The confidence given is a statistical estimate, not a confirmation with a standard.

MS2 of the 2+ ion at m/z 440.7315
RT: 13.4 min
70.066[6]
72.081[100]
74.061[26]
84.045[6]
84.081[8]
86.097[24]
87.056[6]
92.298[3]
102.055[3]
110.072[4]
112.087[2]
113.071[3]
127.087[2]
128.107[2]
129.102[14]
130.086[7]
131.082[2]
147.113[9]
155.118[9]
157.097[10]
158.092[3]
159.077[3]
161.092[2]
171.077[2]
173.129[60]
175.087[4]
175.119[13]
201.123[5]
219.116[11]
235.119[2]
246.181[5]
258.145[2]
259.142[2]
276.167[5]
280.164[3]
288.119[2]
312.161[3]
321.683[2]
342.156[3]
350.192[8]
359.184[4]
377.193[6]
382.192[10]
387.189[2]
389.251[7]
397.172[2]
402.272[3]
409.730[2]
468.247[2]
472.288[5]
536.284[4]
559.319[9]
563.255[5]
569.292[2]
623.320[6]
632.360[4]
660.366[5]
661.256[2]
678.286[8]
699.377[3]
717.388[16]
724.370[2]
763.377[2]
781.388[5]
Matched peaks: y1 +R 175.119 | y2 +T 276.167 | y3 +L 389.251 | y4 +M[Oxidation] 536.284 | y5 +S 623.320 | y5++ 312.161 | y6 +T 724.370 | y7 +G 781.388 | b2 +VG 157.097 | b3 +T 258.145 | y1-NH3 158.092 | y2-NH3 259.142 | y4-CH4SO 472.288 | y5-CH4SO 559.319 | y5-CH4SO++ 280.164 | y6-CH4SO 660.366 | y7-CH4SO 717.388 | y7-H2O 763.377 | y7-H2O++ 382.192 | a2 129.102 | int(GT-CO) 131.082 | int(GT) 159.077 | immonium V 72.081 | immonium T 74.061 | immonium L/I 86.097 | immonium R-NH3 112.087
Match: VGTSM[Oxidation]LTR, 99%
PTMs: oxidation on M5
Chemical formula: C35H65N11O13S
Calculated mass: 879.4484 Da
Precursor error: +0.1 ppm
Explained intensity: 57%
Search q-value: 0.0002
Precursor neutral mass: 879.448 Da
Stretches of unproven order: none

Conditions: The protease used was trypsin. The peptide ions were fragmented by HCD.